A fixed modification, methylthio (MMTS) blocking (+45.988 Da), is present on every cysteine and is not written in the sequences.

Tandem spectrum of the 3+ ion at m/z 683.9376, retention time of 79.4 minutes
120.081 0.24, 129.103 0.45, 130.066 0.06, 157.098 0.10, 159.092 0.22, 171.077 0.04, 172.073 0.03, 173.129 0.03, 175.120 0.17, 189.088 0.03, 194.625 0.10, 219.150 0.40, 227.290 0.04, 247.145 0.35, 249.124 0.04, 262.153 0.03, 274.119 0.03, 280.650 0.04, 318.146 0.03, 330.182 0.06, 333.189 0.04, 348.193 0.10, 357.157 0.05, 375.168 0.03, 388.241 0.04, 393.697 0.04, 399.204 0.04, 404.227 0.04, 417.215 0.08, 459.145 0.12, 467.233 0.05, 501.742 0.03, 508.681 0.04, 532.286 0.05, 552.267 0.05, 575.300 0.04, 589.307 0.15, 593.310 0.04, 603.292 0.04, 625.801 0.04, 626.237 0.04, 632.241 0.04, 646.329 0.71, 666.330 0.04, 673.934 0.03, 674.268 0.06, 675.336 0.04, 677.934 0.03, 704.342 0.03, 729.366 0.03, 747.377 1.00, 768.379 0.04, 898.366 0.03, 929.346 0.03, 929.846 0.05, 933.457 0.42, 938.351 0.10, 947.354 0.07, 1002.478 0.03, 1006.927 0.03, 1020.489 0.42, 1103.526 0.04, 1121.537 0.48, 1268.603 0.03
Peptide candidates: unknown
Neutral mass: 2048.791 Da

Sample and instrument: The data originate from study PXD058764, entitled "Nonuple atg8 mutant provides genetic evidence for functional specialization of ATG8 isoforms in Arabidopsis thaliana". Sample species: Arabidopsis thaliana. Sample conditions: strain: Col-0; material: seedlings, 7-day-old; extract: streptavidin pull-down of biotinylated proteins, on-bead trypsin digest. The proteins were cleaved with trypsin. Acquisition details: instrument Orbitrap Exploris 480, fragmentation HCD.